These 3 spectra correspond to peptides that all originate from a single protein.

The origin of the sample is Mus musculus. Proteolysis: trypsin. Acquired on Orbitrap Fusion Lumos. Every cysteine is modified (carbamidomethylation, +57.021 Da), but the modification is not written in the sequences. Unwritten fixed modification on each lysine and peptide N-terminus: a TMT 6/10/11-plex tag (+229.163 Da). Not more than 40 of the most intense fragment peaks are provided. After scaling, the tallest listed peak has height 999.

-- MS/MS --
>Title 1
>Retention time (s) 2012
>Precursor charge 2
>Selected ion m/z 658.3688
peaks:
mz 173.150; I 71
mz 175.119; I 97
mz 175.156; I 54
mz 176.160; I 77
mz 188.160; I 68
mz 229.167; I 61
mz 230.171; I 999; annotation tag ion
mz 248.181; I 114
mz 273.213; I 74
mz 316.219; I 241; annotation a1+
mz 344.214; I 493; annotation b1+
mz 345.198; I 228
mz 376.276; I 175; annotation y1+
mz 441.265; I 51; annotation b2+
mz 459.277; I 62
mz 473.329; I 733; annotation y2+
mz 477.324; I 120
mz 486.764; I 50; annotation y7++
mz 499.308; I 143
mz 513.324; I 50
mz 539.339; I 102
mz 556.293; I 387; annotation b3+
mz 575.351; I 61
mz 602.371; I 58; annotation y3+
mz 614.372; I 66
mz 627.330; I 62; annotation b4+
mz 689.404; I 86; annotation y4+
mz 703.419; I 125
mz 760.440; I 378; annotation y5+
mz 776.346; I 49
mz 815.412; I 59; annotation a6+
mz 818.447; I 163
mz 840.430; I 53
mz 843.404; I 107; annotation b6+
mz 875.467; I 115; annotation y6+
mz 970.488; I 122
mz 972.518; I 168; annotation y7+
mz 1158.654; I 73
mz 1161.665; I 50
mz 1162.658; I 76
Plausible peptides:
  NPN[+0.9840]ASEPK 99%

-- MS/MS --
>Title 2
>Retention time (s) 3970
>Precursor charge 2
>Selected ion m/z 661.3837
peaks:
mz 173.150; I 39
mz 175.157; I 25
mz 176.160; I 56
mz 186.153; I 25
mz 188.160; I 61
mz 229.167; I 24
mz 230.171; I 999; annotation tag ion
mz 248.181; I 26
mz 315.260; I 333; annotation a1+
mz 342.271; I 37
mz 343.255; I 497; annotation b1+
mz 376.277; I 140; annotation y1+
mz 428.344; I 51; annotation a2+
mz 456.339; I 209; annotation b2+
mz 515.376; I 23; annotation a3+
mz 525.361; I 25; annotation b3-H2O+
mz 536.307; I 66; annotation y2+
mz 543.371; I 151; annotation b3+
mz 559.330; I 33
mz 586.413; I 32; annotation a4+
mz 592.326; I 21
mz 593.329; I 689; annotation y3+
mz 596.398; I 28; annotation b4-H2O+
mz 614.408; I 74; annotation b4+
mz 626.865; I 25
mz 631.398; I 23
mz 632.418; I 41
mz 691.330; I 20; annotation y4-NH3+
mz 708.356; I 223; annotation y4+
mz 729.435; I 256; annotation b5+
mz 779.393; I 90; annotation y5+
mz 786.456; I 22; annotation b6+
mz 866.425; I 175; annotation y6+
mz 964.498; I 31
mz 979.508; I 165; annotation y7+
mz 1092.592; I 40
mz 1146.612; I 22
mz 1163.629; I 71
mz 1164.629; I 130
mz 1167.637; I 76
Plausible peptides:
  IISAN[+0.9840]GCK 99%

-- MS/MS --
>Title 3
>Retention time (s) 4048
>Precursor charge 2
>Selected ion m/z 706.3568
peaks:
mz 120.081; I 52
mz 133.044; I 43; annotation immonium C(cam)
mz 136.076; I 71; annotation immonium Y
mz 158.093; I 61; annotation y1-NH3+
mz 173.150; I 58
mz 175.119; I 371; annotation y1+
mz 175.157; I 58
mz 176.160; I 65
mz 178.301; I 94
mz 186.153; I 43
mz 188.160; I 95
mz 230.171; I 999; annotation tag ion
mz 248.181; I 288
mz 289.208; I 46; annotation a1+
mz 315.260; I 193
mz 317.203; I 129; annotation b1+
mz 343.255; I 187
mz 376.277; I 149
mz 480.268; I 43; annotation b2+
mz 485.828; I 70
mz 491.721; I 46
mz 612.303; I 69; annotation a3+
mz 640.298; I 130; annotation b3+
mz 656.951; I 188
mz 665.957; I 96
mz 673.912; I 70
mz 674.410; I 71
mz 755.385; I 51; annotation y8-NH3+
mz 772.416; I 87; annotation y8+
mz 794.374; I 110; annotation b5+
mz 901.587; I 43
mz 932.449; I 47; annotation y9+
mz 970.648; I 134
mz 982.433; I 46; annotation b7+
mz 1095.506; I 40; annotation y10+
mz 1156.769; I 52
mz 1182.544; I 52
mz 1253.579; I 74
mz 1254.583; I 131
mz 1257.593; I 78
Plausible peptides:
  SYCPGMGAALR 99%

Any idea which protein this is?
Sodium/potassium-transporting ATPase subunit alpha-1 (Atp1a1, Q8VDN2).

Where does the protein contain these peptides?
IISANGCK (205-212), NPNASEPK (495-502), SYCPGMGAALR (969-979).

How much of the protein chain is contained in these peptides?
27 out of 1023 residues (3%).